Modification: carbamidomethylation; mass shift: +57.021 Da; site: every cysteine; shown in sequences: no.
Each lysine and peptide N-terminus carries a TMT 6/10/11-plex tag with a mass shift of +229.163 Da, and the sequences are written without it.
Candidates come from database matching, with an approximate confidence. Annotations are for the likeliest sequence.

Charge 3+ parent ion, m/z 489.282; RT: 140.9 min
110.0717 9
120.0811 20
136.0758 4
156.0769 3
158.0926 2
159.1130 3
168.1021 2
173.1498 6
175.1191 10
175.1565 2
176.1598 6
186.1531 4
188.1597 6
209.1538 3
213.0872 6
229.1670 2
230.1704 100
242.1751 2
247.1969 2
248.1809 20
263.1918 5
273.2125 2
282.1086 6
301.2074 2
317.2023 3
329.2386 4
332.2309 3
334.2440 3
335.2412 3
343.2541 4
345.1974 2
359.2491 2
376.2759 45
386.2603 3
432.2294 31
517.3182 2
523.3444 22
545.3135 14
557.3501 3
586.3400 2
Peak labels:
ion	m/z
immonium F	120.0811
cleaved tag	230.1704
b1	317.2023
y1-NH3	359.2491
y1	376.2759
b2	432.2294
a3	517.3182
y2	523.3444
b3	545.3135
Candidate: SDIPDSVFK
Match probability: 95%
Modified residues: only the fixed ones | Molecular formula: C61[13C]8H110N12[15N]2O20 | Calculated mass: 1464.8230 Da | Share of listed intensity explained: 64% | Bond coverage: 5 of 8 | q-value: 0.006 | Neutral mass: 1464.824 Da | Order not shown by the fragments: P4-V7

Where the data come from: The sample was prepared from Emiliania huxleyi. Proteolysis: trypsin. Data were collected with HCD fragmentation on Q Exactive HF.